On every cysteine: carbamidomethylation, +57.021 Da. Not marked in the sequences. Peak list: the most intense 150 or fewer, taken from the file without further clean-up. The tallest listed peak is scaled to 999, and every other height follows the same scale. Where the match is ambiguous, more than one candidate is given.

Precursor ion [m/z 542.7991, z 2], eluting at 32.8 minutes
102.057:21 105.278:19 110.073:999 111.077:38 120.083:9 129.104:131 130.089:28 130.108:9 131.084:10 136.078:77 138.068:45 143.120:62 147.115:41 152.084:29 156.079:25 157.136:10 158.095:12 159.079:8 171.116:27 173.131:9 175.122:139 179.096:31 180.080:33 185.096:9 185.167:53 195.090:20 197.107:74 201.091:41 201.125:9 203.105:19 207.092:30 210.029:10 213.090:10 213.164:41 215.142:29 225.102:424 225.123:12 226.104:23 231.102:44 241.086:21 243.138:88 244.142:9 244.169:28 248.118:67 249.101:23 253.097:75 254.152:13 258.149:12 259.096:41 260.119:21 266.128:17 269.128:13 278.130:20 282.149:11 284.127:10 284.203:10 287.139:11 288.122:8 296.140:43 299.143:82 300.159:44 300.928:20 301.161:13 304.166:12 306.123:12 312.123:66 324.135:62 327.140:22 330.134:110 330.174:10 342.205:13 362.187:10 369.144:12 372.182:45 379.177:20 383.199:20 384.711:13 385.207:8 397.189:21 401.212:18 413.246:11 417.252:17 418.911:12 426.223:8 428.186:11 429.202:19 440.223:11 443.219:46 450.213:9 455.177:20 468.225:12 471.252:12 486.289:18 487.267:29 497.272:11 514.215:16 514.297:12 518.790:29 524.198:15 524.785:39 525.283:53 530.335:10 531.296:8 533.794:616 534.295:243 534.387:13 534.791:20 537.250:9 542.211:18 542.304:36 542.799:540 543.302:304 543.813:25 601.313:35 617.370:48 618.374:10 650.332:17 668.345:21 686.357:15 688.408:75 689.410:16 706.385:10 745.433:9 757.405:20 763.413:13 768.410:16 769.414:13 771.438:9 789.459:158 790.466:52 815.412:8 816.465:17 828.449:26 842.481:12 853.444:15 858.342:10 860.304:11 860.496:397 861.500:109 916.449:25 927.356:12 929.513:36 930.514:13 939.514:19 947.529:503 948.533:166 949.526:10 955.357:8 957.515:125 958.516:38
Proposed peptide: HSATASLLER (99%)
Mods: none
Elemental formula: C45H77N15O16
Calculated mass: 1083.5673 Da
Share of listed intensity explained: 67%
Source protein: UvrABC system protein B (uvrB, A0A1D2LJC5)
Species: Brochothrix thermosphacta
Measured neutral mass: 1083.584 Da
Peaks accounted for: 102.057: Imm-E, 110.073: Imm-H, 111.077: Imm-H M+1, 131.084: internal-SA-28, 158.095: y_1-17, 159.079: internal-SA, 173.131: internal-SL-28, 175.122: y_1, 197.107: a_2, 201.125: internal-SL, 207.092: b_2-18, 215.142: internal-LE-28, 225.102: b_2, 226.104: b_2 M+1, 243.138: internal-LE, 244.142: internal-LE M+1, 269.128: b_6-18^2+, 287.139: y_2-17, 296.140: b_3, 304.166: y_2, 379.177: b_4-18, 397.189: b_4, 417.252: y_3, 450.213: b_5-18, 468.225: b_5, 530.335: y_4, 533.794: parent-18^2+, 534.295: parent-18^2+ M+1, 534.791: parent-18^2+ M+2, 537.250: b_6-18, 542.799: parent^2+, 543.302: parent^2+ M+1, 617.370: y_5, 618.374: y_5 M+1, 650.332: b_7-18, 668.345: b_7, 688.408: y_6, 689.410: y_6 M+1, 763.413: b_8-18, 789.459: y_7, 790.466: y_7 M+1, 842.481: y_8-18, 860.496: y_8, 861.500: y_8 M+1, 929.513: y_9-18, 930.514: y_9-18 M+1, 947.529: y_9, 948.533: y_9 M+1

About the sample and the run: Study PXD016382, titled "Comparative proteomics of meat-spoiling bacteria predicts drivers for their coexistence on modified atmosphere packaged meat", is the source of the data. Recorded for this sample: material: bacterial cells; medium: meat simulation medium; time: exponential growth phase. Proteolytic enzyme: trypsin. Peptides were fragmented with HCD and the spectra were recorded on Q Exactive HF-X.